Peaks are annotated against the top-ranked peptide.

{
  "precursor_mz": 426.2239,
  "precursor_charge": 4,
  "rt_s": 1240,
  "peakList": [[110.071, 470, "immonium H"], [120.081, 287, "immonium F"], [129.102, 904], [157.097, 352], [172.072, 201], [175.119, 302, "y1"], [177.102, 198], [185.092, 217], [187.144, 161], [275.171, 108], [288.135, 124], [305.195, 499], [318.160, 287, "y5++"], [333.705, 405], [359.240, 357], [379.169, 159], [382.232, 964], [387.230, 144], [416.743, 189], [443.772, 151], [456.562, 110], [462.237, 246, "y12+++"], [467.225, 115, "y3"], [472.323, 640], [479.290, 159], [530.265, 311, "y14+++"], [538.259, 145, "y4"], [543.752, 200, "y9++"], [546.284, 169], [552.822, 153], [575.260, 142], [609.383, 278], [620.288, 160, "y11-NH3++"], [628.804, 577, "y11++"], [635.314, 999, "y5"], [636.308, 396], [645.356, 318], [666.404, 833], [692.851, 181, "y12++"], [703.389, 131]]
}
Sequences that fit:
#1 LGFKGLAENHPAYER (almost certain)
Precursor mass error: +1.8 ppm
Share of listed intensity explained: 34%
Backbone bonds with an ion: 8 of 14
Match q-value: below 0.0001
Protein match: Transcriptional regulator, MarR family with acetyltransferase activity (Amuc_0834, B2UQD2)
Protein's organism: Akkermansia muciniphila
Order taken from the database: G2-F3, G5-L6, A7-H10, Y13-E14

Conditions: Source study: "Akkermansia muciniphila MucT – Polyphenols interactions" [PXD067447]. Sample species: Akkermansia muciniphila ATCC BAA-835. Sample conditions: strain: MucT (ATCC BAA-835); material: cells; medium: basal medium; treatment: vehicle control; time: 21 h. Proteins were digested with trypsin. These are HCD spectra acquired on Orbitrap Exploris 480.